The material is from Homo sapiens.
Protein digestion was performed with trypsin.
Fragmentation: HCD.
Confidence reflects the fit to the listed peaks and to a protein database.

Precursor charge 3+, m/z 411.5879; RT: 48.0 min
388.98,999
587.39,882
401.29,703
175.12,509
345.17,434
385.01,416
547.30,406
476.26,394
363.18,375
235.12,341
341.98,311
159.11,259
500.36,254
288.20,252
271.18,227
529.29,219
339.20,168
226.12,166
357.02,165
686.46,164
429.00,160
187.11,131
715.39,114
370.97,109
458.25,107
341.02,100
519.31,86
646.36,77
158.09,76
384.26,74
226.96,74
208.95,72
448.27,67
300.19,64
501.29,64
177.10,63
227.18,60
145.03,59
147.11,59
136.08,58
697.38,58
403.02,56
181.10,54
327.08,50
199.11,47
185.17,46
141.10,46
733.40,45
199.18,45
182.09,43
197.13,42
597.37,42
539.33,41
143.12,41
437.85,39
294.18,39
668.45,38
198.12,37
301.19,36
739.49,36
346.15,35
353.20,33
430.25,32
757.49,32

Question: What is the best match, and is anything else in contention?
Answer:
1. HPQLAVSVILR (secure)

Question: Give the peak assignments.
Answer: 587.39: y5+, 401.29: y3+, 175.12: y1+, 345.17: b3-H2O+, 547.30: b5+, 476.26: b4+, 363.18: b3+, 235.12: b2+, 159.11: int(VS-CO), 500.36: y4+, 288.20: y2+, 271.18: y2-NH3+, 529.29: b5-H2O+, 339.20: int(PQL), 226.12: int(PQ), 686.46: y6+, 187.11: int(VS), 715.39: b7-H2O+, 458.25: b4-H2O+, 519.31: a5+, 646.36: b6+, 158.09: y1-NH3+, 384.26: y3-NH3+, 448.27: a4+, 300.19: int(SVI), 227.18: int(IL), 733.40: b7+, 199.18: int(IL-CO), 182.09: b3++, 668.45: y6-H2O+, 198.12: int(PQ-CO), 739.49: y7-H2O+, 346.15: b3-NH3+, 757.49: y7+

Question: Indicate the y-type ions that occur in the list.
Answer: y1, y2, y3, y4, y5, y6 and y7.

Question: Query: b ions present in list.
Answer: b2, b3, b4, b5, b6 and b7.

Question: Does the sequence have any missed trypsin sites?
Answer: None were missed.

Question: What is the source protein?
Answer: Alpha-fetoprotein (AFP, P02771), residues 362 to 372.